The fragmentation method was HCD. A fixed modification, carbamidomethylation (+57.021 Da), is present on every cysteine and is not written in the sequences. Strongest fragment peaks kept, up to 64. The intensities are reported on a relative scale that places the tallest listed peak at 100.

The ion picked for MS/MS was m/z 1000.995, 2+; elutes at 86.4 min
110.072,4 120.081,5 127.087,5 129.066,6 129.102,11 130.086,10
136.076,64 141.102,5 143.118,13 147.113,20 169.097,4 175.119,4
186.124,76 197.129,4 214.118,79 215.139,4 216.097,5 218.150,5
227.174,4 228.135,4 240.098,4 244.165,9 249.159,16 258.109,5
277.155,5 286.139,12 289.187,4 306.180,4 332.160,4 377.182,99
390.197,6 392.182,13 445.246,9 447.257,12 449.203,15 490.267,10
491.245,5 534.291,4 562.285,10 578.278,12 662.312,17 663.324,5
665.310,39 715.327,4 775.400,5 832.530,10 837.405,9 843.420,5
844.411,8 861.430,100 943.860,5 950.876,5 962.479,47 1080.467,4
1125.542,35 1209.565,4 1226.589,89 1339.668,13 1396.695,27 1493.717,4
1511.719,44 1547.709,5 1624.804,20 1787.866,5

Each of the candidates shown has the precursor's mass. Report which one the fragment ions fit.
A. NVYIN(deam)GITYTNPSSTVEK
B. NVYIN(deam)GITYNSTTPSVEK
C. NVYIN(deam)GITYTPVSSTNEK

Final answer: C, NVYIN(deam)GITYTPVSSTNEK.

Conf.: 0.99
Identified fragments: 129.102 -> y1-18, 130.086 -> y1-17, 136.076 -> Imm-Y, 147.113 -> y1, 186.124 -> a2, 197.129 -> int. PV, 214.118 -> b2, 215.139 -> int. IT, 216.097 -> int. TN, 249.159 -> int. YI-28, 277.155 -> int. YI, 286.139 -> int. IN(deam)G, 377.182 -> b3, 390.197 -> y3, 392.182 -> int. YIN(deam), 449.203 -> int. YIN(deam)G, 490.267 -> b4, 491.245 -> y4, 578.278 -> y5, 662.312 -> b6, 665.310 -> y6, 775.400 -> b7, 843.420 -> y8-18, 844.411 -> y8-17, 861.430 -> y8, 962.479 -> y9, 1125.542 -> y10, 1209.565 -> y11-17, 1226.589 -> y11, 1339.668 -> y12, 1396.695 -> y13, 1493.717 -> b14-17, 1511.719 -> y14, 1624.804 -> y15, 1787.866 -> y16